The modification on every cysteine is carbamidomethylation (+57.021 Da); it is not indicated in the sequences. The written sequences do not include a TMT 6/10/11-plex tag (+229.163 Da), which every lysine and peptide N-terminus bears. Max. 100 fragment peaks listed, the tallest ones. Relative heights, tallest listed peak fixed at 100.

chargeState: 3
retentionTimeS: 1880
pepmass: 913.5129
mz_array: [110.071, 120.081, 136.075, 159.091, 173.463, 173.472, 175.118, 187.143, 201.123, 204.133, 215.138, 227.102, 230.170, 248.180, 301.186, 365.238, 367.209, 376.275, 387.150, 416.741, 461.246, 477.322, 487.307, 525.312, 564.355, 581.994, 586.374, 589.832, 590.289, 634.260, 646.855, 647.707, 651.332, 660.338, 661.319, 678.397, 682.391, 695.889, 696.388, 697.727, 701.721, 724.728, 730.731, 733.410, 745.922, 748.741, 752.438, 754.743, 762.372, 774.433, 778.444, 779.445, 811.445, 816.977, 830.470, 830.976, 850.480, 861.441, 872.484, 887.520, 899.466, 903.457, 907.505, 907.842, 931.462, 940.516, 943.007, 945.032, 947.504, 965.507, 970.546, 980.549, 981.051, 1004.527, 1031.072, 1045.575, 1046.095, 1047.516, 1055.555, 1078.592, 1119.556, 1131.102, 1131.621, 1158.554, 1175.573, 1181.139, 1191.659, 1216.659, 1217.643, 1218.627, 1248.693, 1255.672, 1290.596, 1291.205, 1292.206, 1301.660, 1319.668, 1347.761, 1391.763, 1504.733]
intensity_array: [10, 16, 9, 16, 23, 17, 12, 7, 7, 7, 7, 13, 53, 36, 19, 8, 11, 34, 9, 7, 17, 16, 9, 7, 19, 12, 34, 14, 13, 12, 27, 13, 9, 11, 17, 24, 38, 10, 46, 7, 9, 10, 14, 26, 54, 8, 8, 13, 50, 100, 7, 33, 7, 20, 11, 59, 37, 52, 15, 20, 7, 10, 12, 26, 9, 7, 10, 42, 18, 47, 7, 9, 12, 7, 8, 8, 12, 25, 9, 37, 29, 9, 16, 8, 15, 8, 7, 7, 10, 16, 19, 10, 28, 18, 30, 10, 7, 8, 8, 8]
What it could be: {"WFKEEGGVVGILDATNSTK": "almost certain, 99%"}
Theoretical neutral mass: 2737.5259 Da | Precursor mass error: -3.3 ppm | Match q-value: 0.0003 | Observed mass: 2737.517 Da
Peaks accounted for: 376.275 -> y(1); 477.322 -> y(2); 564.355 -> y(3); 678.397 -> y(4); 779.445 -> y(5); 850.480 -> y(6); 965.507 -> y(7); 1078.592 -> y(8); 1248.693 -> y(10); 1347.761 -> y(11); 752.438 -> y(13)^2; 525.312 -> b(4)^2; 589.832 -> b(5)^2; 646.855 -> b(7)^2; 1391.763 -> b(8); 696.388 -> b(8)^2; 745.922 -> b(9)^2; 774.433 -> b(10)^2; 830.976 -> b(11)^2; 887.520 -> b(12)^2; 945.032 -> b(13)^2; 980.549 -> b(14)^2; 1031.072 -> b(15)^2; 416.741 -> y(6)-H2O^2; 947.504 -> y(7)-H2O; 907.505 -> p-H2O^3; 907.842 -> p-NH3^3; 487.307 -> internal-KE; 120.081 -> F immonium; 159.091 -> W immonium; 230.170 -> tag ion; 981.051 -> b(14)^2 iso1

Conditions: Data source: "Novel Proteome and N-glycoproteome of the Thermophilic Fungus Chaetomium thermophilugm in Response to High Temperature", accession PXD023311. Sample organism: Thermochaetoides thermophila. Recorded for this sample: strain: CGMCC 3.17990; material: mycelium; medium: CCM medium; time: 3 days growth; temperature: 30, 50 and 55 °C mixed in one TMT set; fraction: 12. Protease: trypsin. The spectra come from Q Exactive Plus, and fragmentation was by HCD.